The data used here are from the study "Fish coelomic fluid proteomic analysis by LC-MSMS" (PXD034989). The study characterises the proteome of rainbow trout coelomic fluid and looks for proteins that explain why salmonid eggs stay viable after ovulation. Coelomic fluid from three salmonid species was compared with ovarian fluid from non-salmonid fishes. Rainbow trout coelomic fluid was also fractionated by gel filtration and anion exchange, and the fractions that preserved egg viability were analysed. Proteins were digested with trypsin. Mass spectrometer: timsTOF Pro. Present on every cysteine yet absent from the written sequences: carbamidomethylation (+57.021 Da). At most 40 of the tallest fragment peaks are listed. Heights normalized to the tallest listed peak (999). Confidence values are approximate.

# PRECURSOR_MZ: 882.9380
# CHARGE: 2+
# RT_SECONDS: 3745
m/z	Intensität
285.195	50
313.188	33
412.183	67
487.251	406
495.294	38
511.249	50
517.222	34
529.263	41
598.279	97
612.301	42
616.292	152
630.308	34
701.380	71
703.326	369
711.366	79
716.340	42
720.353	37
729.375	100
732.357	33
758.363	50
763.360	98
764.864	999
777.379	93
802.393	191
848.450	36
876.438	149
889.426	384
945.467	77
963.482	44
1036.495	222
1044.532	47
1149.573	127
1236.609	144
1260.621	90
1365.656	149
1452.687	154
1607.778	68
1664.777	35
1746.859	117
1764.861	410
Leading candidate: VGGVSESLFSVSEPQDK [99%]
Modified residues: none
Error: +2.1 ppm
Share of listed intensity explained: 67%
Bond coverage: 10 of 16
Measured neutral mass: 1763.861 Da
Residues the ladder does not order: V1-V4, P14-K17
Fragment ions:
a4: 285.20
b4: 313.19
y4: 487.25
b6-H2O: 511.25
b6: 529.26
b7-H2O: 598.28
b7: 616.29
a8: 701.38
y6: 703.33
b8-H2O: 711.37
b8: 729.38
y7: 802.39
a9: 848.45
b9: 876.44
y8: 889.43
b10-H2O: 945.47
b10: 963.48
y9: 1036.50
b11-H2O: 1044.53
b12: 1149.57
y11: 1236.61
b13-H2O: 1260.62
y12: 1365.66
y13: 1452.69
prec: 1764.86